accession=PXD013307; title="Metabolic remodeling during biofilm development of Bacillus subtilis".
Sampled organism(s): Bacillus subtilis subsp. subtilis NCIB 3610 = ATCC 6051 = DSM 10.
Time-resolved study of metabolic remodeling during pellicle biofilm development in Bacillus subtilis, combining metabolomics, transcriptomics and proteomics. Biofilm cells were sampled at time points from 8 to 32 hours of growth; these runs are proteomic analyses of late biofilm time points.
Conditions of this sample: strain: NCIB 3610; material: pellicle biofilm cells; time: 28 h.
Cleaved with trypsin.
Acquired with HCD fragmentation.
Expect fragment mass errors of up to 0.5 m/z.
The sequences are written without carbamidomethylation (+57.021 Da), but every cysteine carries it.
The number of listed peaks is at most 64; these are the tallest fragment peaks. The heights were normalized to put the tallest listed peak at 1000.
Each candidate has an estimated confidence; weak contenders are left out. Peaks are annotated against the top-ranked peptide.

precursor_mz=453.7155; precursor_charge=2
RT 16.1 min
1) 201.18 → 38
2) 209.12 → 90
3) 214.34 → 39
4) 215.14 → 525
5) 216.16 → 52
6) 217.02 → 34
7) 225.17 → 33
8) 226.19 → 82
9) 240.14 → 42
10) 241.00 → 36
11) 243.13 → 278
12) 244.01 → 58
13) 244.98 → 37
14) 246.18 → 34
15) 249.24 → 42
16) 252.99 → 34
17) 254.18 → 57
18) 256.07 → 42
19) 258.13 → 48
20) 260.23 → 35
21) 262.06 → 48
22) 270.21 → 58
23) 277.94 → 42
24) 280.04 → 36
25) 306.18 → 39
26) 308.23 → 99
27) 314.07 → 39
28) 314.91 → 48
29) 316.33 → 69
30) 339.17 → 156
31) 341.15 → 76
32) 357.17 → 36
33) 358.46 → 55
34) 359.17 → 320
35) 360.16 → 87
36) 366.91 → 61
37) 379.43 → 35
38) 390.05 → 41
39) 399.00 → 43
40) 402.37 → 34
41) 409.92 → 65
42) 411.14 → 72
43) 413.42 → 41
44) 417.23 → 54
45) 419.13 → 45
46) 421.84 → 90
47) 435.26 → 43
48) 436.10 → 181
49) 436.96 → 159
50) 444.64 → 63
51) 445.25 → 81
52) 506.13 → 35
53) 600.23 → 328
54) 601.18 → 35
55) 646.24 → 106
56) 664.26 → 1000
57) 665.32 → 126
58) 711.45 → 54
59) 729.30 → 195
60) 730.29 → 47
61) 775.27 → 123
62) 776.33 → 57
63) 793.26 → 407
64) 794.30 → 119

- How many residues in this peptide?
  Residues: 8.

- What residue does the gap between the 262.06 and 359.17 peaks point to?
  A gap of 97.11 fits proline (P), residue mass 97.05.

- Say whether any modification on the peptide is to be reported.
  Yes, modified as follows: oxidation on M5.

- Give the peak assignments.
  262.06 = y(2) +DK | 359.17 = y(3) +P | 506.13 = y(4) +M[Oxidation] | 664.26 = y(6) +GT | 793.26 = y(7) +E | 243.13 = b(2) +IE | 341.15 = y(3)-H2O | 646.24 = y(6)-H2O | 775.27 = y(7)-H2O | 225.17 = b(2)-H2O | 215.14 = a(2) | 360.16 = y(3) 13C | 665.32 = y(6) 13C | 794.30 = y(7) 13C

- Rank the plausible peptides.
  IEGTM[Oxidation]PDK
ID confidence: 0.99

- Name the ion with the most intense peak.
  At m/z 664.26: y(6), corresponding to the last 6 residues (GTMPDK), charge 1+.

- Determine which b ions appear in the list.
  b2.

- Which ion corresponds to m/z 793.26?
  The ion at m/z 793.26 is y(7), corresponding to the last 7 residues (EGTMPDK), charge 1+.